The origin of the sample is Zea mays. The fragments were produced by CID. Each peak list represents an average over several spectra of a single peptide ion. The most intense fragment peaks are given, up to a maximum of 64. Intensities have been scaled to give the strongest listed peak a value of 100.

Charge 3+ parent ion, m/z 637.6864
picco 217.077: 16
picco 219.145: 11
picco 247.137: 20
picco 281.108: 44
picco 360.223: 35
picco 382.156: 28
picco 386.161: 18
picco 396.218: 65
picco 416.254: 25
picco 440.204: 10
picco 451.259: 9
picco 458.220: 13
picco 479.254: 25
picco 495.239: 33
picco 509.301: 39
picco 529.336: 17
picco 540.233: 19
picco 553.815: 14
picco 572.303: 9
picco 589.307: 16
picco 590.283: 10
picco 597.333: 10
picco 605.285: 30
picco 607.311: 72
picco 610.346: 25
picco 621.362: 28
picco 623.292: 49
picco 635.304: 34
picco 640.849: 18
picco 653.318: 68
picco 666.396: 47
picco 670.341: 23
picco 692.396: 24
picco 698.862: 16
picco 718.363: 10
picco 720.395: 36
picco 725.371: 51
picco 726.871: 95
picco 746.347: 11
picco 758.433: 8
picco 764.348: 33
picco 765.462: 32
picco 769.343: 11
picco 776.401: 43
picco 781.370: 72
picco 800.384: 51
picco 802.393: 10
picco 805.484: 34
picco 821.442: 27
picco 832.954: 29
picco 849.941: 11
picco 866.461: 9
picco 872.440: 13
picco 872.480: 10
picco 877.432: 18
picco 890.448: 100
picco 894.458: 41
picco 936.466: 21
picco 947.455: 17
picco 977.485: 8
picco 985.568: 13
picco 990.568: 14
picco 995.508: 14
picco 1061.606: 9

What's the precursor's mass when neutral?
Take the m/z, subtract 1.00728, multiply what remains by 3, and you get 1910.037 Da.

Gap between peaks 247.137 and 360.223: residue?
Observed 113.086, residue mass 113.084, matched to leucine or isoleucine (L/I).

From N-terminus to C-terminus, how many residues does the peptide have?
It has 19 residues.

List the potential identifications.
VFLVGDSSGGNLVHLVAAR, probability 99%

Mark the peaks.
a2: 219.145
b2: 247.137
b3: 360.223
y4: 416.254
y5: 529.336
y11^2: 553.815
y12^2: 597.333
y13^2: 640.849
y6: 666.396
b7: 718.363
y15^2: 726.871
y7: 765.462
y16^2: 776.401
y17^2: 832.954

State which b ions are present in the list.
b2, b3 and b7.